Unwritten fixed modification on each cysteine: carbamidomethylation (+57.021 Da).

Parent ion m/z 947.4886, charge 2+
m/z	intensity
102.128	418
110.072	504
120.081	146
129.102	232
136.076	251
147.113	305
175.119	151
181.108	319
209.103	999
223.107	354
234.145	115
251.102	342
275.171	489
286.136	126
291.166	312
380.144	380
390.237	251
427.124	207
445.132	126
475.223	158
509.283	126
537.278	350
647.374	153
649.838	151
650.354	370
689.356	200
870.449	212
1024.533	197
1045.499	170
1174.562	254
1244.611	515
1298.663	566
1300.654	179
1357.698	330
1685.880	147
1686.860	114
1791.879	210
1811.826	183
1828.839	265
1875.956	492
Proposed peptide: HATNLLGYYVDASVVGSK [0.99]
PTMs: none | Formula: C85H132N22O27 | Theoretical neutral mass: 1892.9632 Da | Error: -0.3 ppm | Cleavages seen: 9 of 17 | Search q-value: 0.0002 | Taxon: Danio rerio | Observed mass: 1892.963 Da
Fragment matches: 209.103 b2, 1244.611 y12, 110.072 immonium H, 650.354 b6, 537.278 b5, 1357.698 y13, 181.108 a2, 291.166 y3, 147.113 y1, 390.237 y4, 136.076 immonium Y, 129.102 y1-H2O, 870.449 b8, 1024.533 y10, 647.374 y7, 1685.880 y16, 509.283 a5, 234.145 y2

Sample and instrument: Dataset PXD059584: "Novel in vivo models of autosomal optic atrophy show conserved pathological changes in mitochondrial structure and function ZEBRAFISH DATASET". Species sampled: Danio rerio. Sample details: material: larval heads. The digestion used trypsin. The peptides were measured on Q Exactive. Fragment m/z values are singly charged equivalents where a charge could be assigned, and as recorded otherwise.